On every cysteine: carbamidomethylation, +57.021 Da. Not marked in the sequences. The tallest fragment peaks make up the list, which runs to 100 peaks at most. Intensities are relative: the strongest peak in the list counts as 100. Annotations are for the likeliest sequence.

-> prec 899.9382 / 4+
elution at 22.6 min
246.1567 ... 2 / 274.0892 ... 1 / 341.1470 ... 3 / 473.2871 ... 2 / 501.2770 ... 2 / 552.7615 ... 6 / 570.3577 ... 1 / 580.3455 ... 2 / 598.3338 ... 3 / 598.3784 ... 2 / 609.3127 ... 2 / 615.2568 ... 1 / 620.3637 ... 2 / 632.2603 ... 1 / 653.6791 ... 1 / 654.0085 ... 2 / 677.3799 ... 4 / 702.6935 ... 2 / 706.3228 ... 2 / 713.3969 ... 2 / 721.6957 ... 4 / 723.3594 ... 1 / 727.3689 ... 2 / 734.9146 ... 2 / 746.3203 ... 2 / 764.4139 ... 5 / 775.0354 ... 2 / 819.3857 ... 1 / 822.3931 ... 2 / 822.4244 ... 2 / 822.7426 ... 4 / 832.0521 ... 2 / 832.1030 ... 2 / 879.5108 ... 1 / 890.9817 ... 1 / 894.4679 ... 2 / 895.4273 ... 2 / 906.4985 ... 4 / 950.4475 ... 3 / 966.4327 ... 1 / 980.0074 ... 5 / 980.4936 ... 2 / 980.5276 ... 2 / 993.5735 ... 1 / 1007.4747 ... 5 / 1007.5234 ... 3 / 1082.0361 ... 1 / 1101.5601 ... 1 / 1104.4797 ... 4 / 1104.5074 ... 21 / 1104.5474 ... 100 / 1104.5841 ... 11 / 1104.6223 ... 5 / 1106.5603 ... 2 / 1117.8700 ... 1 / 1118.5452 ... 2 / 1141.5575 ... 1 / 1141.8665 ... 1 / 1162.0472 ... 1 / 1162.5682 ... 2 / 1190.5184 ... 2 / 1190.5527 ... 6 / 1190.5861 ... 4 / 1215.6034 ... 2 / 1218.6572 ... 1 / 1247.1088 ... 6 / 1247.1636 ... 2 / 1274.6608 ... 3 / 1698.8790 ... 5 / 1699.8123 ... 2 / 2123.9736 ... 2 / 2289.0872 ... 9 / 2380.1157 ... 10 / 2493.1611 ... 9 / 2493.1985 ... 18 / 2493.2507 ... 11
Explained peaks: 246.1567 (y2+ +AR); 473.2871 (y4+ +NI); 620.3637 (y5+ +F); 677.3799 (y6+ +G); 764.4139 (y7+ +S); 1007.4747 (y10+ +GGE); 1104.5474 (y11+ +P); 609.3127 (y12++ +L); 1274.6608 (y13+ +G); 993.5735 (b10+); 734.9146 (b14++); 1698.8790 (b16+ +DD); 906.4985 (b17++ +L); 980.0074 (b18++ +M[Oxidation]); 653.6791 (b18+++); 702.6935 (b19+++ +M[Oxidation]); 1082.0361 (b20++ +G); 721.6957 (b20+++); 1162.0472 (b21++ +C); 775.0354 (b21+++); 2380.1157 (b22+ +G); 1190.5527 (b22++); 2493.1985 (b23+ +L); 1247.1088 (b23++); 1117.8700 (b32+++); 1141.5575 (b33+++ +A); 580.3455 (b6-H2O+); 895.4273 (precursor-H2O++++); 341.1470 (internal PGGE); 706.3228 (internal PHQIDD); 654.0085 (b18+++ isotope)
Best match: AALDKVPALNPHQIDDLM[Oxidation]M[Oxidation]GCGLPGGESGFNIAR
Reliability: 99%
Chemical formula: C153H246N44O50S3
Monoisotopic mass: 3595.7222 Da
Mass error: +0.4 ppm
Matched intensity: 58%
Backbone bonds with an ion: 17 of 33
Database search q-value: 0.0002
Residues the ladder does not order: A1-N10, P11-I14, G25-E27, N31-I32

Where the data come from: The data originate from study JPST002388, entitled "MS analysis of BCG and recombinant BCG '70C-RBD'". The protein sample was treated with trypsin for digestion. These spectra were measured on TripleTOF 5600.